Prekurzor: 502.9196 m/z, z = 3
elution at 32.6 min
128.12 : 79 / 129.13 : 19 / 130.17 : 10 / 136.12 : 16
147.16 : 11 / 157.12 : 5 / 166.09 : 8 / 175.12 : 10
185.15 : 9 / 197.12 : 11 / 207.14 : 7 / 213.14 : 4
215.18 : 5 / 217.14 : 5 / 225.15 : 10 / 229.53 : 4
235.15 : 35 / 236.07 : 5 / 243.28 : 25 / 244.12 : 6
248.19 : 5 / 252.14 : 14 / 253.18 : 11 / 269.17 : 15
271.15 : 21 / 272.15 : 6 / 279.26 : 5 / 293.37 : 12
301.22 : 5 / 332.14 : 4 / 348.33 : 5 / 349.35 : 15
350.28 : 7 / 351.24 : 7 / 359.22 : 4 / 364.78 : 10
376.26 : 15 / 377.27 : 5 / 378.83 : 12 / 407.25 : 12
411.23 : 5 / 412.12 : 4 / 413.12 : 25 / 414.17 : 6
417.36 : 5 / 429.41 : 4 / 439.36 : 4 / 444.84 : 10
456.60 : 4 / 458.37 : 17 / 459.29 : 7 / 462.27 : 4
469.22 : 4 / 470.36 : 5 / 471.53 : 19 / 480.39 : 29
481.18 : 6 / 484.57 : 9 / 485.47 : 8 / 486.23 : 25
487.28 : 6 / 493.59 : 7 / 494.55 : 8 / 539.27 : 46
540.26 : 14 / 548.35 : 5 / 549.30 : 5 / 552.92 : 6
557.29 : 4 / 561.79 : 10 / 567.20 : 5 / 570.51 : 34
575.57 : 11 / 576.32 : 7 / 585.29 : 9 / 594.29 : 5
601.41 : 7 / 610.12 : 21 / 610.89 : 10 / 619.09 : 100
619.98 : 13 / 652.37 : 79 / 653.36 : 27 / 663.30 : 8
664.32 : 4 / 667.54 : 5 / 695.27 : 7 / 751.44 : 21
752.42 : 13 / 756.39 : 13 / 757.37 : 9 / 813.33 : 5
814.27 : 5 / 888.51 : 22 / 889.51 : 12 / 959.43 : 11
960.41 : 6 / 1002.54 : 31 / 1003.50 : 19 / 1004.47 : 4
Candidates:
1) [+42.0106]-LDPHNHVLYSNR: 85%
2) another sequence or form: 15%
Precursor error: -0.4 ppm | Share of listed intensity explained: 48% | Cleavages seen: 9 of 11 | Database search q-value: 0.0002 | Protein match: Stress-induced-phosphoprotein 1 (STIP1, P31948) | Protein's organism: Homo sapiens | Measured neutral mass: 1505.737 Da
Identified fragments: a1 (128.12) | imm(Y) (136.12) | y1-H2O (157.12) | y1 (175.12) | b2 (271.15) | y3-NH3 (359.22) | y3 (376.26) | y3 13C (377.27) | b6++ (378.83) | y7++ (444.84) | y4 (539.27) | y4 13C (540.26) | y9++ (570.51) | b10++ or y10-H2O++ (610.12) | y10++ (619.09) | y5 (652.37) | y5 13C (653.36) | y6 (751.44) | y6 13C (752.42) | b6 (756.39) | y7 (888.51) | y7 13C (889.51) | y8 (1002.54) | y8 13C (1003.50)

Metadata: The study's record names Homo sapiens and Mus musculus. Proteolysis was carried out with trypsin. Run on Orbitrap Fusion Lumos, fragmented with HCD. Expect fragment mass errors of up to 0.5 m/z.